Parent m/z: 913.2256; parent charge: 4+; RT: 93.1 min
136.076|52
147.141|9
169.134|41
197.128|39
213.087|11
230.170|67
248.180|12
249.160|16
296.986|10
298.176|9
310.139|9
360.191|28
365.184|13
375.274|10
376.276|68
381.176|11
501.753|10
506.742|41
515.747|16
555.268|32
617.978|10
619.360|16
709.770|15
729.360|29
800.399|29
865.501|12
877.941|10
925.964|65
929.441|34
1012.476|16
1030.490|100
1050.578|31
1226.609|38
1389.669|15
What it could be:
#1 [+229.1629]-SPEEGAETPVYLALLPPDAEGPHGQFVQDK[+229.1629]: probable, 90%
Elemental formula: C159[13C]8H255N37[15N]2O52; Bonds covered: 11 of 29; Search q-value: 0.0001; Order taken from the database: S1-G5, P9-V10, L12-L15, P16-H23, G24-Q25, F26-V27, Q28-D29
What each peak is: y1 +K[+229.1629] at 376.276 | y3 +QD at 619.360 | y5 +FV at 865.501 | y7 +GQ at 1050.578 | y15++ at 925.964 | b5 at 729.360 | b6 +A at 800.399 | b7 +E at 929.441 | b8 +T at 1030.490 | b10 +PV at 1226.609 | b11 +Y at 1389.669 | b8-H2O at 1012.476 | internal PV-CO at 169.134 | internal PV at 197.128 | internal PD at 213.087 | internal TPV at 298.176 | internal PPD at 310.139 | internal PVY at 360.191 | internal PPDA at 381.176 | Imm-Y at 136.076 | tag ion at 230.170

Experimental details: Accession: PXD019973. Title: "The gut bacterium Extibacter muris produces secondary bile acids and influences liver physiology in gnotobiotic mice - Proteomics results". Biological source: Mus musculus. The sample: material: liver. The protease here was trypsin. Instrument of acquisition: Q Exactive HF.